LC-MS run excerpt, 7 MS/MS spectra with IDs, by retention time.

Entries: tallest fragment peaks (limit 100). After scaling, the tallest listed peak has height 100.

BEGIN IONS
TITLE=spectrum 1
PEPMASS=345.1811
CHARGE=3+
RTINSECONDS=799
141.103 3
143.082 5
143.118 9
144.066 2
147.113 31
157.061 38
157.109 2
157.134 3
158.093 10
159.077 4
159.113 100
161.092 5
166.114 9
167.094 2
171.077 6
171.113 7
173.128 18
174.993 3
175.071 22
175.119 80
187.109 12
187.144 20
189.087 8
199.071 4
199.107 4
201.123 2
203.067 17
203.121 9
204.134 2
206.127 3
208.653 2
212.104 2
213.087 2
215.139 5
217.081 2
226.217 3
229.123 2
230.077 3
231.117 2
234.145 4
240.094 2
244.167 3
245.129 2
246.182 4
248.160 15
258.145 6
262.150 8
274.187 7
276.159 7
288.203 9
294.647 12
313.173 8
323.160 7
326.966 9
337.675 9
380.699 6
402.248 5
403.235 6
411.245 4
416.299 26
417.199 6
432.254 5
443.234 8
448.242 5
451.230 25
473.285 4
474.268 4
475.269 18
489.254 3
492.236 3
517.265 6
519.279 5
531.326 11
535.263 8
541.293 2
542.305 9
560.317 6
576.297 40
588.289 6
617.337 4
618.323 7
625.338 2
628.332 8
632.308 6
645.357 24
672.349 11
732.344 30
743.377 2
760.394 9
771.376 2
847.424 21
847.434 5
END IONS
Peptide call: SVSDNDIRK
Posterior probability: 0.98
Alternatives: none close
Error: +1.4 ppm
Bonds covered: 5 of 8
Species: Homo sapiens
Observed mass: 1032.521 Da
Peak assignments: 147.113 = y1 | 159.113 = a2 | 187.109 = b2 | 208.653 = y3^2+ | 380.699 = y6^2+ | 416.299 = y3 | 517.265 = p^2+ | 531.326 = y4 | 743.377 = y6-17 | 760.394 = y6 | 847.424 = y7

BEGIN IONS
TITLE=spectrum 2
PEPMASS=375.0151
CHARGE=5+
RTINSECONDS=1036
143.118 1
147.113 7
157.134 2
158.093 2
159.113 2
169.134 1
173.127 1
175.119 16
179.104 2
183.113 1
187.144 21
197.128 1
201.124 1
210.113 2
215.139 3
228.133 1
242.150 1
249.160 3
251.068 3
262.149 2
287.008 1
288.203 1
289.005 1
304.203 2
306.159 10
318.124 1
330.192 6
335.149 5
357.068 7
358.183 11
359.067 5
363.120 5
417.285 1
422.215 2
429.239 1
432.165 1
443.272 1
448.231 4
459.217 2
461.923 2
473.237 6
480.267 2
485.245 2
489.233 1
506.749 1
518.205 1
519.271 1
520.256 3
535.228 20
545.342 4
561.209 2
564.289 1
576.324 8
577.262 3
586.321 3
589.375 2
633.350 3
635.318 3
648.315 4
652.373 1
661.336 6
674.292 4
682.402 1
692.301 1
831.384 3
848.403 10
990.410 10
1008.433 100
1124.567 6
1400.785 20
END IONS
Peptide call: RGGSLPVRHQTHGSLLR
Posterior probability: 0.99
Alternatives: none close
Error: -0.4 ppm
Bonds covered: 8 of 16
Species: Homo sapiens
Observed mass: 1870.039 Da
Peak assignments: 158.093 = y1-17 | 175.119 = y1 | 288.203 = y2 | 358.183 = b4 | 461.923 = b13^3+ | 545.342 = y5 | 586.321 = b11-18^2+ | 652.373 = y11^2+ | 682.402 = y6 | 1400.785 = y12
Probably co-isolated: LC[Carbamidomethyl]RDELC[Carbamidomethyl]R (3+), giving 335.149 = y2 | 448.231 = y3 | 674.292 = b5 | 692.301 = y5 | 848.403 = y6 | 1008.433 = y7

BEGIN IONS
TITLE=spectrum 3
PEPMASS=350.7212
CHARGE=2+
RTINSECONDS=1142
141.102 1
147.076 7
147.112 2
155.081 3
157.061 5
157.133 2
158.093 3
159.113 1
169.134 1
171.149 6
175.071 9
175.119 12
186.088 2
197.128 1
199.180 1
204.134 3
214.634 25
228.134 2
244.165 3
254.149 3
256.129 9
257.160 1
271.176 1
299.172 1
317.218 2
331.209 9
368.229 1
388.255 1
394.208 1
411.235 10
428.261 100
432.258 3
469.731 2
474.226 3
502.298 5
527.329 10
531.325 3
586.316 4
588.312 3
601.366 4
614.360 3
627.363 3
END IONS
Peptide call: VVNALGK
Posterior probability: 0.90
Alternatives: none close
Error: -0.1 ppm
Bonds covered: 6 of 6
Observed mass: 699.428 Da
Peak assignments: 147.112 = y1 | 171.149 = a2 | 204.134 = y2 | 317.218 = y3 | 388.255 = y4 | 502.298 = y5 | 601.366 = y6

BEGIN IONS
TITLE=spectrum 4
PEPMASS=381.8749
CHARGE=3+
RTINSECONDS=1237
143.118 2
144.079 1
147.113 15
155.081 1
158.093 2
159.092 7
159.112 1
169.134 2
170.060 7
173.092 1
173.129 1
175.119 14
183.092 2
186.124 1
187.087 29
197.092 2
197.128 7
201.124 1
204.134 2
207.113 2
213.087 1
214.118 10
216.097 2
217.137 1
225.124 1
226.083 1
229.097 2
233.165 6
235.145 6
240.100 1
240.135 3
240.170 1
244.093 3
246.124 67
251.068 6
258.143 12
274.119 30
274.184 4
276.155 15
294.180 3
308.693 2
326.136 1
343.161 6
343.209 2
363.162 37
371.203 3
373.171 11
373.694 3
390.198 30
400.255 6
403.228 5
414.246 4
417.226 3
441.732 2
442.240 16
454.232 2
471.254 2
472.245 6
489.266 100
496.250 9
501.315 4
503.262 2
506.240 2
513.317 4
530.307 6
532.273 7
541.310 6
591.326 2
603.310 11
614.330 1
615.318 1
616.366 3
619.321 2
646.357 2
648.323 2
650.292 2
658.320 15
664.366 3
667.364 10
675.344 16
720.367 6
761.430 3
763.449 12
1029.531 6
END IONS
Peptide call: RDVAVAEEVR
Posterior probability: 0.90
Alternatives: none close
Error: -1.3 ppm
Bonds covered: 7 of 9
Species: Homo sapiens
Observed mass: 1142.603 Da
Peak assignments: 158.093 = y1-17 | 175.119 = y1 | 274.184 = y2 | 343.209 = a3 | 371.203 = b3 | 403.228 = y3 | 414.246 = a4 | 442.240 = b4 | 513.317 = a5 | 532.273 = y4 | 541.310 = b5 | 603.310 = y5

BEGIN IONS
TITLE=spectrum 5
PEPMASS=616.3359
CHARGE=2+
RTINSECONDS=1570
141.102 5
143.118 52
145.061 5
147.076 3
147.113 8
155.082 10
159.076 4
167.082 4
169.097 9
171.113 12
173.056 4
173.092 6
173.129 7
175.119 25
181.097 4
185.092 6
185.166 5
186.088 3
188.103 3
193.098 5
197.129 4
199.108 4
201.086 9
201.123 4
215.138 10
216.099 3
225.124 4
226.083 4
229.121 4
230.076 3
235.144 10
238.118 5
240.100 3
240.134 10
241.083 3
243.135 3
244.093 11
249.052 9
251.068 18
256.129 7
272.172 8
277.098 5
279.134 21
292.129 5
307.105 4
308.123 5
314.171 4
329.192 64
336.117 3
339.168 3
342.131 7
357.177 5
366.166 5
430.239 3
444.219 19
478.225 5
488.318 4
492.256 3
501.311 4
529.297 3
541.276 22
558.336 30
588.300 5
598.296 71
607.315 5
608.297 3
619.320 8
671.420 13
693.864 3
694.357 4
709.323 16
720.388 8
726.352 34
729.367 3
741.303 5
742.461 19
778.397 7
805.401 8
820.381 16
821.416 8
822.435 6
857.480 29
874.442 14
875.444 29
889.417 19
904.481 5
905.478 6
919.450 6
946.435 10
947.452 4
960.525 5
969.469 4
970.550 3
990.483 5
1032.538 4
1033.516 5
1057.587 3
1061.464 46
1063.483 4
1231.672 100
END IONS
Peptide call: SSSLDALGPTRK
Posterior probability: 0.90
Alternatives: none close
Error: +0.4 ppm
Bonds covered: 8 of 11
Species: Homo sapiens
Observed mass: 1230.657 Da
Peak assignments: 147.076 = a2 | 147.113 = y1 | 244.093 = b3-18 | 357.177 = b4-18 | 501.311 = y4 | 529.297 = y10^2+ | 558.336 = y5 | 671.420 = y6 | 742.461 = y7 | 857.480 = y8 | 970.550 = y9 | 1057.587 = y10
Probably co-isolated: GLDGYQGPDGPR (2+), giving 171.113 = b2 | 175.119 = y1 | 272.172 = y2 | 329.192 = y3 | 444.219 = y4 | 598.296 = y6 | 726.352 = y7 | 889.417 = y8 | 946.435 = y9 | 1061.464 = y10

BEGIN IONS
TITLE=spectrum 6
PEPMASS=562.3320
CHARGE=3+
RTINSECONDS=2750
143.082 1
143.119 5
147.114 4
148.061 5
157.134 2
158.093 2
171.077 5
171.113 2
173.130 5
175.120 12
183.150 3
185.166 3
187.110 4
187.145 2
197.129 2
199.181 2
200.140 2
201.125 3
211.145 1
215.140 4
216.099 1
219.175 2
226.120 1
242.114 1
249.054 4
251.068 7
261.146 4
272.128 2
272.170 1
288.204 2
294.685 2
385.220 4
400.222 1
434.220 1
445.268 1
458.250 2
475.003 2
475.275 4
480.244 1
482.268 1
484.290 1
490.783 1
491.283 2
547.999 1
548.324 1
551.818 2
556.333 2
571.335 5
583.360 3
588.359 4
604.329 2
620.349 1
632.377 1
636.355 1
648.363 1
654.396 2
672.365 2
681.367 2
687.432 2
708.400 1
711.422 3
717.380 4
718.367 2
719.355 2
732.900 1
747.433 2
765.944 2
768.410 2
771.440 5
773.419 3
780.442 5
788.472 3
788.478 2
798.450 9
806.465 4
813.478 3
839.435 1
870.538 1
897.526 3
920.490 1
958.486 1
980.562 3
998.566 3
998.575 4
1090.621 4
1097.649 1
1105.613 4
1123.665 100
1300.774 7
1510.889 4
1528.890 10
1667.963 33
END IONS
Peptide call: RLDVVAGSVTVLSGRR
Posterior probability: 0.99
Alternatives: none close
Error: -0.1 ppm
Bonds covered: 13 of 15
Species: Homo sapiens
Observed mass: 1683.974 Da
Peak assignments: 158.093 = y1-17 | 175.120 = y1 | 216.099 = int AGS | 294.685 = y5^2+ | 385.220 = b3 | 458.250 = y4-17 | 475.275 = y4 | 484.290 = b4 | 490.783 = b10-18^2+ | 551.818 = y11^2+ | 556.333 = p-18^3+ | 571.335 = y5-17 | 583.360 = b5 | 588.359 = y5 | 654.396 = b6 | 687.432 = y6 | 708.400 = y14^2+ | 711.422 = b7 | 747.433 = b15-17^2+ | 771.440 = y7-17 | 780.442 = b8-18 | 788.472 = y7 | 798.450 = b8 | 897.526 = b9 | 980.562 = b10-18 | 998.566 = b10 | 1097.649 = b11 | 1300.774 = y13 | 1510.889 = b15 | 1528.890 = y15

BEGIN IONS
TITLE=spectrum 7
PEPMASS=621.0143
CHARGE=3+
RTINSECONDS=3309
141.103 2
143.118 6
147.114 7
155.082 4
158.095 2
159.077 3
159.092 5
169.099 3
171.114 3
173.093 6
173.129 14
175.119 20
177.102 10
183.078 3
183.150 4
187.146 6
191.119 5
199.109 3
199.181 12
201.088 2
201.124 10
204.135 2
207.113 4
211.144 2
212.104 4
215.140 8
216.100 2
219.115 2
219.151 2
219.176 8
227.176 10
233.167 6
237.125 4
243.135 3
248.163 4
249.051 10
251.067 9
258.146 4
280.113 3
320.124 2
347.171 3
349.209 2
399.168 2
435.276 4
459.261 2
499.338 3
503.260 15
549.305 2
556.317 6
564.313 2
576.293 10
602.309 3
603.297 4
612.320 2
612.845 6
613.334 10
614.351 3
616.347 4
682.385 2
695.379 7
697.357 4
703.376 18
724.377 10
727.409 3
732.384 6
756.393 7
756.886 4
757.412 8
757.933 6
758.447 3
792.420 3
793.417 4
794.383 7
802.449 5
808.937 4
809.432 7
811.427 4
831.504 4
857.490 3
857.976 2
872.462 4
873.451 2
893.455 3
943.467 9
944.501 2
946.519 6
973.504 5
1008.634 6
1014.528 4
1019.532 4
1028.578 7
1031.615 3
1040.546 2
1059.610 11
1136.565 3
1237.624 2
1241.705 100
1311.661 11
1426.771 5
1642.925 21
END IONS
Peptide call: FAQVIRSSGIVSLGVGDR
Posterior probability: 0.99
Alternatives: none close
Error: -0.4 ppm
Bonds covered: 11 of 17
Species: Homo sapiens
Observed mass: 1860.021 Da
Peak assignments: 158.095 = y1-17 | 175.119 = y1 | 191.119 = a2 | 219.115 = b2 | 258.146 = int SGI | 347.171 = b3 | 349.209 = b6-18^2+ | 503.260 = y5 | 614.351 = b12-18^2+ | 616.347 = y6 | 703.376 = y7 | 757.933 = b15^2+ | 802.449 = b7 | 857.490 = y17^2+ | 872.462 = b8-17 | 946.519 = b9 | 1059.610 = b10 | 1642.925 = y16

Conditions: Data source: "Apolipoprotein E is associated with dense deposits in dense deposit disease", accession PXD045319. Material from Homo sapiens was analysed. FFPE kidney sections; glomeruli laser-microdissected, heat-extracted in Tris/zwittergent, reduced (TCEP), alkylated, trypsin/LysC digested; nanoLC C18 80-min gradient, DDA on Orbitrap Exploris 480 or Q Exactive HF. Sample details: material: laser-microdissected glomeruli (FFPE kidney biopsy); clinical group: C3 glomerulonephritis. Protease used: trypsin.